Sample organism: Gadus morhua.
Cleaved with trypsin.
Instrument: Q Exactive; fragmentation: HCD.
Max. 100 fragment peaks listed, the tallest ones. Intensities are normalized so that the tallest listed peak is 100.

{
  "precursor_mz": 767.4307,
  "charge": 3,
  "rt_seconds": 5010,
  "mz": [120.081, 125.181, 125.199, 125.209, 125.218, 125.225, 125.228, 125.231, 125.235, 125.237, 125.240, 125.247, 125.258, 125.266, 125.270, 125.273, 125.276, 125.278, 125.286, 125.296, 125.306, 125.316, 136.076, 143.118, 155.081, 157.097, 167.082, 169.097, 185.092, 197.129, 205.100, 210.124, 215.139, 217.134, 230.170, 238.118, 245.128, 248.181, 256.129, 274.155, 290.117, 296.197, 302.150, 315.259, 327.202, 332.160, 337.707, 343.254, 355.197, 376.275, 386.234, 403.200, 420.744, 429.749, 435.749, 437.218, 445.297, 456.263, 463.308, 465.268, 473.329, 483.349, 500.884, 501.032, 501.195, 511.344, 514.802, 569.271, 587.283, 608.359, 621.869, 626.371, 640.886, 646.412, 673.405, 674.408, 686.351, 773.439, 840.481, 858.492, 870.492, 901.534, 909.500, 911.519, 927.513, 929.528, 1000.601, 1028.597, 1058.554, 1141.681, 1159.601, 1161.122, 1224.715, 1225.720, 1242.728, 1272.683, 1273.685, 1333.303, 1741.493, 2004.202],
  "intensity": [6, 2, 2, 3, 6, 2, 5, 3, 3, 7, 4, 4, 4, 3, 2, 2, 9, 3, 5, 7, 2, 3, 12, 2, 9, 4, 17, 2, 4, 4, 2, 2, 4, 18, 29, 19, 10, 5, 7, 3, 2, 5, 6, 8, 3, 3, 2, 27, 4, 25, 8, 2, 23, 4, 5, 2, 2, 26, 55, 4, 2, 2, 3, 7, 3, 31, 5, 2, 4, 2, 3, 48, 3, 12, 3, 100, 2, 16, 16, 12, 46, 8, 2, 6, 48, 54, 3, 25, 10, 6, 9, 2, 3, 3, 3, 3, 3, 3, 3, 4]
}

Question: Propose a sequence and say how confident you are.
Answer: [+229.1629]-LPAYPSAVLTMGPFYSK[+229.1629]
Estimated probability: 0.99

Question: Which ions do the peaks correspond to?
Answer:
  376.275 y1
  463.308 y2
  626.371 y3
  773.439 y4
  870.492 y5
  435.749 y5^2
  927.513 y6
  1058.554 y7
  1159.601 y8
  1272.683 y9
  343.254 b1
  511.344 b3
  674.408 b4
  858.492 b6
  929.528 b7
  1028.597 b8
  1141.681 b9
  1242.728 b10
  445.297 y2-H2O
  608.359 y3-H2O
  909.500 y6-H2O
  840.481 b6-H2O
  911.519 b7-H2O
  1224.715 b10-H2O
  315.259 a1
  483.349 a3
  646.412 a4
  901.534 a7
  1000.601 a8
  155.081 internal GP
  157.097 internal PS-CO
  167.082 internal PS-H2O
  169.097 internal PA
  185.092 internal PS
  197.129 internal LT-H2O
  215.139 internal LT
  217.134 internal PF-CO
  238.118 internal PSA-H2O
  245.128 internal PF
  256.129 internal PSA
  290.117 internal TMG
  302.150 internal GPF
  332.160 internal PAY
  355.197 internal PSAV
  403.200 internal LTMG
  587.283 internal PAYPSA
  120.081 imm. F
  136.076 imm. Y
  230.170 whole tag
  1225.720 b10-H2O iso1
  1273.685 y9 iso1